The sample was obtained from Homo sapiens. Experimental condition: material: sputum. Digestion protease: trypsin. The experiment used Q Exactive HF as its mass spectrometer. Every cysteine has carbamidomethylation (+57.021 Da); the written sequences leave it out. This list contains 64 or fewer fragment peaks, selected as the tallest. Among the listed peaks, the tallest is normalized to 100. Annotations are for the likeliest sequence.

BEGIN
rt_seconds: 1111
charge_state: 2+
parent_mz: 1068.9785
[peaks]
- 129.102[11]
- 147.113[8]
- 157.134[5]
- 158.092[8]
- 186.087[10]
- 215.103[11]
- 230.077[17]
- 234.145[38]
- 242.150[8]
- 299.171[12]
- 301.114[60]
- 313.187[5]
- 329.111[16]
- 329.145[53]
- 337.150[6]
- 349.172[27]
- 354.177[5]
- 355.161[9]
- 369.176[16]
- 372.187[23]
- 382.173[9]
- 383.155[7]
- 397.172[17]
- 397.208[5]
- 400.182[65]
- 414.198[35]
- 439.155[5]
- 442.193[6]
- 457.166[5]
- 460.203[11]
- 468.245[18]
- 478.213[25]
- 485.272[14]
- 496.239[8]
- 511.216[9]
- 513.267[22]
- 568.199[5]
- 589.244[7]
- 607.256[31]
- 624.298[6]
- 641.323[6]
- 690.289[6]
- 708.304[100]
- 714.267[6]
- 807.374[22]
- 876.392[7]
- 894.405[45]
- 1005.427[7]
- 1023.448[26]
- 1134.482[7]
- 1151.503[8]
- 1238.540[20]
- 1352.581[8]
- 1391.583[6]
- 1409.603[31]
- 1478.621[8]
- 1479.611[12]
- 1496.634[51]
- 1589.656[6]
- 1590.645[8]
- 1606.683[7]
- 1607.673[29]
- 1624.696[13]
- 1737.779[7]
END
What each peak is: y1-18 (129.102); y1 (147.113); int. NA-28 (158.092); int. NA (186.087); b2 (215.103); int. DN (230.077); y2 (234.145); int. LQ (242.150); int. NAL (299.171); int. DNA (301.114); int. ALQ (313.187); b3 (329.145); y3 (349.172); a4 (372.187); b4-18 (382.173); b4-17 (383.155); b4 (400.182); int. DNAL (414.198); y4-18 (460.203); y4 (478.213); a5 (485.272); b5-17 (496.239); b5 (513.267); y5-18 (589.244); y5 (607.256); b6-17 (624.298); b6 (641.323); y6-18 (690.289); y6 (708.304); y7 (807.374); y8-18 (876.392); y8 (894.405); y9 (1023.448); y10-17 (1134.482); y10 (1151.503); y11 (1238.540); y12 (1352.581); y13-18 (1391.583); y13 (1409.603); y14-18 (1478.621); y14-17 (1479.611); y14 (1496.634); y15-18 (1606.683); y15-17 (1607.673); y15 (1624.696); y16 (1737.779)
Match: VDNALQSGNSQESVTEQ[Deamidated]DSK
Conf.: 99%
Runners-up: none
PTMs: deamidation on Q17; Formula: C84H137N25O40; Calculated monoisotopic mass: 2135.9455 Da; Share of listed intensity explained: 86%; Cleavages seen: 18 of 19; Residues the ladder does not order: V1-D2